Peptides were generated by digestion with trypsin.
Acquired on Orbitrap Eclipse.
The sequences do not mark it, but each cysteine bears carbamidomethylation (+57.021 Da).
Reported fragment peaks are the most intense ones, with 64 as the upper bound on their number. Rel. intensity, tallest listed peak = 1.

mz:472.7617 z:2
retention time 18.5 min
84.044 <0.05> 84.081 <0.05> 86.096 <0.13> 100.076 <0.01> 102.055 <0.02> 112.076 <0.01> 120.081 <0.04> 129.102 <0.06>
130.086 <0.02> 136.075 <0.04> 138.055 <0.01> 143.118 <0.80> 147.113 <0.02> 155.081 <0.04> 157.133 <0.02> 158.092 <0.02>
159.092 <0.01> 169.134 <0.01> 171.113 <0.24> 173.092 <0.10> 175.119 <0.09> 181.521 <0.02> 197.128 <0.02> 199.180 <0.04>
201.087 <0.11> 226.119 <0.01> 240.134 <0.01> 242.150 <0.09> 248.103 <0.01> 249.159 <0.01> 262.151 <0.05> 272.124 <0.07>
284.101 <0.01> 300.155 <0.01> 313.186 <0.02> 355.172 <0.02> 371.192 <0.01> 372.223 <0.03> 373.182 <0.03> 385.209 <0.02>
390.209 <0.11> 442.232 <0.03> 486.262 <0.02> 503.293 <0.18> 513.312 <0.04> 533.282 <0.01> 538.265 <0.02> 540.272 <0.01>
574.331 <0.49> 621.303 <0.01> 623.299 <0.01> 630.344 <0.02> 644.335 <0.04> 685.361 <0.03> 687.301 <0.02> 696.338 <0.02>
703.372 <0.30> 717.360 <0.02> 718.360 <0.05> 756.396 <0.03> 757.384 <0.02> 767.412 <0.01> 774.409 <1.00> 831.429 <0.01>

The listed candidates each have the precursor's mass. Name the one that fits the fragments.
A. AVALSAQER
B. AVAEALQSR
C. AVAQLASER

B, that is, AVAEALQSR.

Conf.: confident, 99%
Fragment ions: 774.41 -> y7, 143.12 -> a2, 574.33 -> y5, 703.37 -> y6, 171.11 -> b2, 503.29 -> y4, 86.10 -> imm(L/I), 201.09 -> internal-AE, 390.21 -> y3, 173.09 -> internal-AE-CO, 175.12 -> y1, 242.15 -> b3, 272.12 -> internal-AEA, 262.15 -> y2, 84.04 -> imm(E-H2O), 685.36 -> y6-H2O, 373.18 -> y3-NH3, 442.23 -> b5, 756.40 -> y7-H2O, 757.38 -> y7-NH3, 102.06 -> imm(E), 385.21 -> internal-AEAL, 158.09 -> y1-NH3, 486.26 -> y4-NH3, 313.19 -> internal-ALQ, 371.19 -> b4, 300.16 -> internal-VAE